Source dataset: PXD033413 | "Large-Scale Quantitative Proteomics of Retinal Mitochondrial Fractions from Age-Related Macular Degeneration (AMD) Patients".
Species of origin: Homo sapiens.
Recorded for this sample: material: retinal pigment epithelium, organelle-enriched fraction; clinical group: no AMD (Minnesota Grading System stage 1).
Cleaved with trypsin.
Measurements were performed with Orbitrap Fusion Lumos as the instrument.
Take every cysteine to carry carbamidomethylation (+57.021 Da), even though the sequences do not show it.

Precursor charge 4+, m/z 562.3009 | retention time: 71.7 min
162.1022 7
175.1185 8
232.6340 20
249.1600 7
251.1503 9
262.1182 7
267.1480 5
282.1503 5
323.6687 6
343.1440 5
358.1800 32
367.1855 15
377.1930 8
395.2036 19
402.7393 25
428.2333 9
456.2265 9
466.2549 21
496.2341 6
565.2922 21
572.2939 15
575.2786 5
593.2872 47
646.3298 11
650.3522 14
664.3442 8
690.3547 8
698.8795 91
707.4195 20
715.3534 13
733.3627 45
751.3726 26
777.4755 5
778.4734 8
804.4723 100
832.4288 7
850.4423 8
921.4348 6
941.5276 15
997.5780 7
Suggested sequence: HLGSPATSVPGMGLHPPGPPLAR
Est. probability: 99%
Modified residues: none
Monoisotopic mass: 2245.1790 Da
Precursor error: -2.0 ppm
Intensity explained: 77%
Bond coverage: 12 of 22
Source protein: Endoplasmic reticulum junction formation protein lunapark (LNPK, Q9C0E8)
Protein positions: 224-246
Protein's organism: Homo sapiens
Annotated peaks: {"y1": 175.1185, "b2": 251.1503, "b6^2": 282.1503, "b7-H2O^2": 323.6687, "int PGMG": 343.1440, "b8-H2O^2": 367.1855, "b4-H2O": 377.1930, "b4": 395.2036, "y8^2": 402.7393, "int PGMGL": 456.2265, "y14^3": 466.2549, "b18^3": 565.2922, "int PGMGLH": 593.2872, "b7-H2O": 646.3298, "y13^2": 650.3522, "b7": 664.3442, "y14^2": 698.8795, "y7": 707.4195, "b8-H2O": 733.3627, "b8": 751.3726, "y8": 804.4723, "b9-H2O": 832.4288, "b9": 850.4423, "y9": 941.5276}